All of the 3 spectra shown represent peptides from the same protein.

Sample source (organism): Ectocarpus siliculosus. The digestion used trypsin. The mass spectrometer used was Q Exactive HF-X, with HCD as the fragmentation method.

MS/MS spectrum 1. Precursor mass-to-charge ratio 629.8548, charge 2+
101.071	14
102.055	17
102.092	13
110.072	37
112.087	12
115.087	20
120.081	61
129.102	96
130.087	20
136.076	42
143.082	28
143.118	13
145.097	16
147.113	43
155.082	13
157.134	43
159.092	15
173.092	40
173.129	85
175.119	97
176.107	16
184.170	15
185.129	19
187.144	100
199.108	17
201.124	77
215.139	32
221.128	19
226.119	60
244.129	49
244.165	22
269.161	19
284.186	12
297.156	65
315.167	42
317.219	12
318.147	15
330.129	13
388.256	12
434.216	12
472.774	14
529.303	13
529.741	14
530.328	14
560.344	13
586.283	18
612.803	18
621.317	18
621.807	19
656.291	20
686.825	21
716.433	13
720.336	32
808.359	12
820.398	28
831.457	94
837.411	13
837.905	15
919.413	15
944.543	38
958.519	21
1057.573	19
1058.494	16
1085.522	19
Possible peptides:
  AATALDGVTAAAVK 99%
Peaks accounted for:
115.087 a2
129.102 y1-H2O
130.087 y1-NH3
143.082 b2
147.113 y1
226.119 b3-H2O
244.129 b3
297.156 b4-H2O
315.167 b4
317.219 y3
388.256 y4
472.774 y10²⁺
560.344 y6
716.433 y8
831.457 y9
944.543 y10

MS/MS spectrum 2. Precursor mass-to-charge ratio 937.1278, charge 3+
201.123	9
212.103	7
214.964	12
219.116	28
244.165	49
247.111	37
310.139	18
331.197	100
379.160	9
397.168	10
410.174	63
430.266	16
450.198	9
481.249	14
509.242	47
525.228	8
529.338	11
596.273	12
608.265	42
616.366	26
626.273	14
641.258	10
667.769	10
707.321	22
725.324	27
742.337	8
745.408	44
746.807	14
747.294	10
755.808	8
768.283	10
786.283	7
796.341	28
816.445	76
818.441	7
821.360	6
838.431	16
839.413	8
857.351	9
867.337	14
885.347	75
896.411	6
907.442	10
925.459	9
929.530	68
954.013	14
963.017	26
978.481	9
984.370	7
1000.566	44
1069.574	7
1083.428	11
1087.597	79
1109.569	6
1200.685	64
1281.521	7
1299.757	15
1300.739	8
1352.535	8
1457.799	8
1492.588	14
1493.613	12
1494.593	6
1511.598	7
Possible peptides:
  M[Oxidation]VYVSEC[Carbamidomethyl]PPDSAGTVLSALAESVVSPK 99%
Peaks accounted for:
201.123 int. TV
219.116 a2
244.165 y2
247.111 b2
310.139 int. PPD
331.197 y3
410.174 b3
430.266 y4
481.249 a4
509.242 b4
525.228 int. PPDSAG
529.338 y5
596.273 b5
616.366 y6
745.408 y7
816.445 y8
857.351 a7
867.337 b7-H2O
885.347 b7
929.530 y9
954.013 y20-H2O²⁺
963.017 y20²⁺
1000.566 y10
1087.597 y11
1200.685 y12
1281.521 b11
1299.757 y13

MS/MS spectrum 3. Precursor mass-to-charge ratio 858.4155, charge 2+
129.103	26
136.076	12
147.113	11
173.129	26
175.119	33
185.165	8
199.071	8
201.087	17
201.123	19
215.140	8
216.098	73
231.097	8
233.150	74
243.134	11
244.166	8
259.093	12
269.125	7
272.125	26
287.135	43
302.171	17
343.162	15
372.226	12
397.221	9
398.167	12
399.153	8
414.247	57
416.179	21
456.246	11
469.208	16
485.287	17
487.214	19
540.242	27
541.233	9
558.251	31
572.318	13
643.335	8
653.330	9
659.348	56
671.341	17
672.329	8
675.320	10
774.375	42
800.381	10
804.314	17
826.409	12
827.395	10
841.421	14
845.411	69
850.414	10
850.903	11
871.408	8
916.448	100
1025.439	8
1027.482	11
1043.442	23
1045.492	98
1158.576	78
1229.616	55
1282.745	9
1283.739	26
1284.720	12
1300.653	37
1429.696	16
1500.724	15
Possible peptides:
  SQAEAALEAADSSAPAAR 99%
Peaks accounted for:
175.119 y1
199.071 b2-NH3
201.087 int. AE
215.140 int. LE-CO
216.098 b2
243.134 int. LE
269.125 b3-H2O
272.125 int. AEA
287.135 b3
343.162 int. AEAA
397.221 y4-NH3
398.167 b4-H2O
399.153 b4-NH3
414.247 y4
416.179 b4
469.208 b5-H2O
485.287 y5
487.214 b5
540.242 b6-H2O
558.251 b6
572.318 y6
653.330 b7-H2O
659.348 y7
671.341 b7
774.375 y8
800.381 b8
827.395 y9-H2O
845.411 y9
871.408 b9
916.448 y10
1027.482 y11-H2O
1045.492 y11
1158.576 y12
1229.616 y13
1300.653 y14
1429.696 y15
1500.724 y16

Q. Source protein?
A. Mitochondrial Processing Peptidase alpha subunit (MPP, D8LCU2).

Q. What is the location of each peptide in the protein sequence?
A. MVYVSECPPDSAGTVLSALAESVVSPK (136-162), SQAEAALEAADSSAPAAR (249-266), AATALDGVTAAAVK (406-419).

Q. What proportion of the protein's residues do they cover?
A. The coverage comes to 59 of 451 residues, or 13%.